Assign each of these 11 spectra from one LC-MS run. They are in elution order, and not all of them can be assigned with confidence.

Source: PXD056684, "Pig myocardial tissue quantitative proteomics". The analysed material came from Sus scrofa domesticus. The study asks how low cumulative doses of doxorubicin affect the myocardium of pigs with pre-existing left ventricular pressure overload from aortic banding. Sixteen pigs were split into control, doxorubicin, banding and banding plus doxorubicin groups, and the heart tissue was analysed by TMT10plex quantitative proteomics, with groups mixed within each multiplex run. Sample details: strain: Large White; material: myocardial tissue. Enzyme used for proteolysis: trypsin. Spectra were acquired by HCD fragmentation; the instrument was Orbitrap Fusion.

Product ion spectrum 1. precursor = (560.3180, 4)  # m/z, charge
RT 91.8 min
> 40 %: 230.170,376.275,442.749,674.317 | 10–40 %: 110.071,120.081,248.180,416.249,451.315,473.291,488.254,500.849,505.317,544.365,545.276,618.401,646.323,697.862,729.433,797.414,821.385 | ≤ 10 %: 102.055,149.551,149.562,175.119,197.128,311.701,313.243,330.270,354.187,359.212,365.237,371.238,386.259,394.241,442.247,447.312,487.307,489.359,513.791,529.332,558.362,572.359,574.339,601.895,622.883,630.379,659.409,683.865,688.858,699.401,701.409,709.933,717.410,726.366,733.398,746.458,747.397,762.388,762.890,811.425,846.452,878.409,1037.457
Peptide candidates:
#1 [TMT6plex]-WLTSEM[Oxidation]EDVK[TMT6plex]PAK[TMT6plex] via the M+1 peak (high)
Calculated monoisotopic mass: 2236.2382 Da
Backbone bonds with an ion: 12 of 12
Neutral mass: 2237.243 Da (M+1 peak)
Fragment assignments: {"102.055": "imm(E)", "230.170": "intact tag", "376.275": "y_1+", "416.249": "b_1+", "447.312": "y_2+", "451.315": "y_4++", "500.849": "y_5++", "529.332": "b_2+", "544.365": "y_3+", "558.362": "y_6++", "572.359": "internal-DVK[TMT6plex]", "622.883": "y_7++", "630.379": "b_3+", "699.401": "b_4-H2O+", "717.410": "b_4+", "846.452": "b_5+"}

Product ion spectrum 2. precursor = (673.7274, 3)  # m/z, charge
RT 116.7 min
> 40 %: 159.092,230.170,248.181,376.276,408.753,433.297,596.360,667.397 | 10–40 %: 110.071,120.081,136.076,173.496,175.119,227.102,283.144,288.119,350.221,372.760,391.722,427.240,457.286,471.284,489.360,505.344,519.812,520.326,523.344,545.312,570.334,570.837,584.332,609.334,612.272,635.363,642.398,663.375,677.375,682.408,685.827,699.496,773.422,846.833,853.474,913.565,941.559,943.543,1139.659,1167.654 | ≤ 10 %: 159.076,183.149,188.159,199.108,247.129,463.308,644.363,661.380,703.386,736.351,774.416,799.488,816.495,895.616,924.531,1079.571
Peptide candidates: not identified
Neutral mass: 2018.160 Da

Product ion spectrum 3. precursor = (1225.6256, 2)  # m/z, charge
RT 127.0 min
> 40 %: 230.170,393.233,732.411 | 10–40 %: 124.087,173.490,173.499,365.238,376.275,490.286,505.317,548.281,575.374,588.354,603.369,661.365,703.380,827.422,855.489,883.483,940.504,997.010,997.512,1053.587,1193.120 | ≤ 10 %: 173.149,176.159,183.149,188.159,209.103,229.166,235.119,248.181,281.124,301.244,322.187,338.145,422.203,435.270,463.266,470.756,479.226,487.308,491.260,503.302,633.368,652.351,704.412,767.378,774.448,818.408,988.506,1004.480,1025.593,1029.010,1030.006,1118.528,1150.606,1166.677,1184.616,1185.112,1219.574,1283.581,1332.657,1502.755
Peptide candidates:
#1 [TMT6plex]-GAPSGPMAAFQADVSEAETARR via the M+2 peak (low)
Neutral mass: 2449.237 Da (M+2 peak)
Fragment assignments: {"230.170": "intact tag", "503.302": "y_4+", "703.380": "y_6+", "767.378": "y_14-NH3++", "827.422": "b_7+", "1332.657": "y_12+"}

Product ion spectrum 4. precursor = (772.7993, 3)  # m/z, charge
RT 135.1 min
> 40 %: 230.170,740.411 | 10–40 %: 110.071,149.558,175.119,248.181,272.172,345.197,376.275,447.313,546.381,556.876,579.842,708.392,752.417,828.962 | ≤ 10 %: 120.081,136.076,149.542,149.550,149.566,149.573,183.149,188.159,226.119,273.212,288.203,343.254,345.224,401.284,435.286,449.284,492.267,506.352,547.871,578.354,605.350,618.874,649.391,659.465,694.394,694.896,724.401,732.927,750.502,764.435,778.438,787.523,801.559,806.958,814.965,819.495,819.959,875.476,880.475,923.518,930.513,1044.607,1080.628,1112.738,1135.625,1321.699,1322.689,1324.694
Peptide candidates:
#1 [TMT6plex]-DVK[TMT6plex]LEDAGEIQLVAK[TMT6plex] via the M+1 peak (high)
Calculated monoisotopic mass: 2314.3716 Da
Backbone bonds with an ion: 8 of 14
Neutral mass: 2315.376 Da (M+1 peak)
Fragment assignments: {"230.170": "intact tag", "345.197": "b_1+", "376.275": "y_1+", "447.313": "y_2+", "546.381": "y_3+", "579.842": "b_6++", "659.465": "y_4+", "708.392": "b_9++", "787.523": "y_5+", "819.959": "b_11-H2O++", "828.962": "b_11++"}

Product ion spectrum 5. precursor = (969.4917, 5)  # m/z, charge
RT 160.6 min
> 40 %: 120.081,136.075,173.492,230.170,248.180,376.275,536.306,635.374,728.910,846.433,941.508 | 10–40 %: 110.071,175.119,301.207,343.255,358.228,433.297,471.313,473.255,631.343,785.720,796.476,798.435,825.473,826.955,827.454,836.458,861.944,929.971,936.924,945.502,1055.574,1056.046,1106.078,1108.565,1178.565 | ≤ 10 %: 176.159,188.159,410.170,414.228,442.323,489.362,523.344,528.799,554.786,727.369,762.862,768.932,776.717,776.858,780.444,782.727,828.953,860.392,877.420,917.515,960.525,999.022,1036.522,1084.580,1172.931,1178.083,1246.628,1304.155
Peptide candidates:
#1 [TMT6plex]-QLC[Carbamidomethyl]TNVYYTVIHHPDGSGTFIVNDPQK[TMT6plex]EDSGLYVC[Carbamidomethyl]K[TMT6plex] via the M+1 peak (low)
#2 [TMT6plex]-QLC[Carbamidomethyl]TNVYYTVIHHPDGSGTFIVN[Deamidated]DPQK[TMT6plex]EDSGLYVC[Carbamidomethyl]K[TMT6plex] (very low)
Deamidation and a 13C precursor both add about 1 Da.
Neutral mass: 4842.422 Da (M+1 peak)
Fragment assignments for the leading candidate: {"110.071": "imm(H)", "120.081": "imm(F)", "136.075": "imm(Y)", "230.170": "intact tag", "358.228": "b_1+", "376.275": "y_1+", "471.313": "b_2+", "536.306": "y_2+", "631.343": "b_3+", "635.374": "y_3+", "798.435": "y_4+", "828.953": "y_10++", "846.433": "b_5+", "929.971": "b_13++", "941.508": "y_12++", "945.502": "b_6+", "999.022": "y_13++", "1055.574": "y_7+", "1056.046": "y_14++", "1108.565": "b_7+", "1178.083": "b_19-H2O++", "1178.565": "b_19-NH3++"}

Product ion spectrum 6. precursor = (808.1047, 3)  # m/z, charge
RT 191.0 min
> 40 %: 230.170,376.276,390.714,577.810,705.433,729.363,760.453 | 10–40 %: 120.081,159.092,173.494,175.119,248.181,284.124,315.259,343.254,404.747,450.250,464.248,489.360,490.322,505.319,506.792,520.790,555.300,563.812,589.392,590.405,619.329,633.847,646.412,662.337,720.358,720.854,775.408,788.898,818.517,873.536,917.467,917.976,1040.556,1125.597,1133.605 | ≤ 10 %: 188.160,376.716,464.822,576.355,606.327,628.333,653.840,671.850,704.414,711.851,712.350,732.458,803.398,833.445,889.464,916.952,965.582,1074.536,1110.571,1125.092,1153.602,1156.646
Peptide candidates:
#1 [TMT6plex]-LNEH[Carbamidomethyl]FLNTSDFLDTIK[TMT6plex] (medium)
Neutral mass: 2421.292 Da
Fragment assignments: {"120.081": "imm(F)", "230.170": "intact tag", "315.259": "a_1+", "343.254": "b_1+", "376.276": "y_1+", "390.714": "b_4++", "464.248": "b_5++", "489.360": "y_2+", "520.790": "b_6++", "577.810": "b_7++", "590.405": "y_3+", "619.329": "b_8-H2O++", "628.333": "b_8++", "671.850": "b_9++", "705.433": "y_4+", "720.358": "b_10-H2O++", "720.854": "b_10-NH3++", "729.363": "b_10++", "818.517": "y_5+", "916.952": "b_13++", "965.582": "y_6+"}

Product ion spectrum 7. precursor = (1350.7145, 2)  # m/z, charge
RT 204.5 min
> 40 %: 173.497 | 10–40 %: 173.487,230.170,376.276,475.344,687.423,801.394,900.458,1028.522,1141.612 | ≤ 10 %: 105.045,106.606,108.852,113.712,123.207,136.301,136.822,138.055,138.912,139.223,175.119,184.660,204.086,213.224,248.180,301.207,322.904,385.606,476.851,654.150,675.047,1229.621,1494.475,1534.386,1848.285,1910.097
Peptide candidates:
#1 [TMT6plex]-AEGGGAEVQLPSLEGGLSMPDVK[TMT6plex] via the M+1 peak (fairly high)
Calculated monoisotopic mass: 2698.4253 Da
Backbone bonds with an ion: 8 of 22
Neutral mass: 2699.414 Da (M+1 peak)
Fragment assignments: {"230.170": "intact tag", "301.207": "b_1+", "376.276": "y_1+", "475.344": "y_2+", "687.423": "y_4+", "801.394": "b_7+", "900.458": "b_8+", "1028.522": "b_9+", "1141.612": "b_10+"}

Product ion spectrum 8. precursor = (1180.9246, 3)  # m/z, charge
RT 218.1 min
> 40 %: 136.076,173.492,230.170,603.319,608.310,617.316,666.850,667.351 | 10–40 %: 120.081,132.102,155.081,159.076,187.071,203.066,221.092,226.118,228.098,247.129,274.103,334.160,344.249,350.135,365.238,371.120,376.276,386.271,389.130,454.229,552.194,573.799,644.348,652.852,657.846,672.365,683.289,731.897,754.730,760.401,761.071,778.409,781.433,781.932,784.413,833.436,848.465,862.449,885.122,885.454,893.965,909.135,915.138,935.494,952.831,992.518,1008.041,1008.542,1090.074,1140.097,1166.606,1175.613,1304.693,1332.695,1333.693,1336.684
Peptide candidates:
#1 [TMT6plex]-AMEVVNSGSEVWYSNGPGLLVIDC[Carbamidomethyl]MALEIR via the M+2 peak (low)
#2 [TMT6plex]-K[TMT6plex]EDESQTEEPSPSPSPGARAASQPPNSSGR via the M+2 peak (very low)
The fragments do not clearly separate these candidates.
Neutral mass: 3539.752 Da (M+2 peak)
Fragment assignments for the leading candidate: {"136.076": "imm(Y)", "230.170": "intact tag", "657.846": "y_11-H2O++", "666.850": "y_11++", "667.351": "y_11++ 13C", "1332.695": "y_11+", "1333.693": "y_11+ 13C"}

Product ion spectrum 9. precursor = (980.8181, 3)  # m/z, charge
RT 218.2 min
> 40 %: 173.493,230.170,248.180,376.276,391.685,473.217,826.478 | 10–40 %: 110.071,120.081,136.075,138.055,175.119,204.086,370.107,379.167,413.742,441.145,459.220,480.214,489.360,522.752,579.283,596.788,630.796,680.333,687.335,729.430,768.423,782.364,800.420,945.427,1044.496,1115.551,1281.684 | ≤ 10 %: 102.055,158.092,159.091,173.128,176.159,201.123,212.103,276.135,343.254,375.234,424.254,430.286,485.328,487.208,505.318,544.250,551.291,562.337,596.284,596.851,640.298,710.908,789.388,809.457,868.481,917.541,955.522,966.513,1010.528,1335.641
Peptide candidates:
#1 [TMT6plex]-H[Carbamidomethyl]GGEDYVFSLLTGYC[Carbamidomethyl]EPPTGVSLR (medium)
Neutral mass: 2939.432 Da
Fragment assignments: {"102.055": "imm(E)", "110.071": "imm(H)", "120.081": "imm(F)", "136.075": "imm(Y)", "158.092": "y_1-NH3+", "173.128": "internal-SL-CO", "175.119": "y_1+", "201.123": "internal-SL", "230.170": "intact tag", "375.234": "y_3+", "391.685": "b_5++", "413.742": "y_8++", "424.254": "b_1+", "473.217": "b_6++", "522.752": "b_7++", "596.284": "b_8++", "630.796": "b_9-H2O++", "687.335": "b_10-H2O++", "729.430": "y_7+", "782.364": "b_5+", "809.457": "y_8-NH3+", "826.478": "y_8+", "945.427": "b_6+", "955.522": "y_9+", "1044.496": "b_7+", "1115.551": "y_10+", "1335.641": "y_12+"}

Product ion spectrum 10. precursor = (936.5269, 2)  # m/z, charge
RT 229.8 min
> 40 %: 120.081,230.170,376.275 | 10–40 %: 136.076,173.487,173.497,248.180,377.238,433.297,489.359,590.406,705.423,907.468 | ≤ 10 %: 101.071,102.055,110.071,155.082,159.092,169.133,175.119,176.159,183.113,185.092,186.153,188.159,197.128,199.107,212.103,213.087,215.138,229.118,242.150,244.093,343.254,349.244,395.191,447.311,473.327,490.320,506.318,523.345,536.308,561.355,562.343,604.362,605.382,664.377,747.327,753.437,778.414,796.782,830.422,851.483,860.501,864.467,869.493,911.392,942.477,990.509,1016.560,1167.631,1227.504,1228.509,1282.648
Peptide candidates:
#1 [TMT6plex]-FLNTSDFLDTIK[TMT6plex] (high)
Calculated monoisotopic mass: 1871.0446 Da
Backbone bonds with an ion: 8 of 11
Neutral mass: 1871.039 Da
Fragment assignments: {"120.081": "imm(F)", "230.170": "intact tag", "349.244": "a_1+", "376.275": "y_1+", "377.238": "b_1+", "489.359": "y_2+", "490.320": "b_2+", "590.406": "y_3+", "604.362": "b_3+", "907.468": "b_6+", "1167.631": "b_8+", "1282.648": "b_9+"}

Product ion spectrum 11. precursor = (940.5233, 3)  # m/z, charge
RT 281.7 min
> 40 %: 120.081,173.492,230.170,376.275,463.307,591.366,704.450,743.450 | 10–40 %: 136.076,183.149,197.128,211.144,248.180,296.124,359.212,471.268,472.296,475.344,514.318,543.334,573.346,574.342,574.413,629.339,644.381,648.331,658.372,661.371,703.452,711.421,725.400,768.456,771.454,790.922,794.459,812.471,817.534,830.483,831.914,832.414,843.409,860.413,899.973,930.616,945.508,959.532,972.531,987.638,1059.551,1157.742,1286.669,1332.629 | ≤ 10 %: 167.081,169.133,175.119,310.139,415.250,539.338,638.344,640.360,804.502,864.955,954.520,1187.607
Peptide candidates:
#1 [TMT6plex]-ELTAVSN[Deamidated]NAGVDNFGLGLLLQSK[TMT6plex] (fairly high)
Calculated monoisotopic mass: 2818.5482 Da
Backbone bonds with an ion: 18 of 22
Neutral mass: 2818.548 Da
Fragment assignments: {"120.081": "imm(F)", "230.170": "intact tag", "359.212": "b_1+", "376.275": "y_1+", "463.307": "y_2+", "472.296": "b_2+", "573.346": "b_3+", "574.342": "y_3-NH3+", "591.366": "y_3+", "644.381": "b_4+", "704.450": "y_4+", "743.450": "b_5+", "812.471": "b_6-H2O+", "817.534": "y_5+", "830.483": "b_6+", "930.616": "y_6+", "945.508": "b_7+", "987.638": "y_7+", "1059.551": "b_8+", "1157.742": "y_9+", "1187.607": "b_10+", "1286.669": "b_11+"}